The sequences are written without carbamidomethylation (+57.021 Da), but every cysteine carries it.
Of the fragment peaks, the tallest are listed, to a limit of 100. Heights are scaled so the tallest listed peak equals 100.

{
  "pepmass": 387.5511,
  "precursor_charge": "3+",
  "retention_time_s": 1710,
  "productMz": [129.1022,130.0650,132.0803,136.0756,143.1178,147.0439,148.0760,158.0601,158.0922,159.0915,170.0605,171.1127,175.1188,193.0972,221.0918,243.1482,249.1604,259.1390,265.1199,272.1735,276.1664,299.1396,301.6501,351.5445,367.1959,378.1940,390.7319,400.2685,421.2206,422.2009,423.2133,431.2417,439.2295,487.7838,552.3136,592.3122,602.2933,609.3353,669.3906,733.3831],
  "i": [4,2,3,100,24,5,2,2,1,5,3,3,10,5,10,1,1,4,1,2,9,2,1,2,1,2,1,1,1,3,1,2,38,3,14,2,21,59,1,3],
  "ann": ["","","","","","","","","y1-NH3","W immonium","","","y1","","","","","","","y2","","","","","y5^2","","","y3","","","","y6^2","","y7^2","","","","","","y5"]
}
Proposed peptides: {"WLKWM[Oxidation]KPR": "probable, 90%"}
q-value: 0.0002
Organism: Dicentrarchus labrax
Neutral mass: 1159.631 Da
Residues whose order the peaks leave open: W4-M5

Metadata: The sample material stems from Dicentrarchus labrax. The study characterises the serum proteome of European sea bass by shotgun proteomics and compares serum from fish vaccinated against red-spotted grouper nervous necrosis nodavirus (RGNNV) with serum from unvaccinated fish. Digest: trypsin. Instrument = Orbitrap Exploris 480.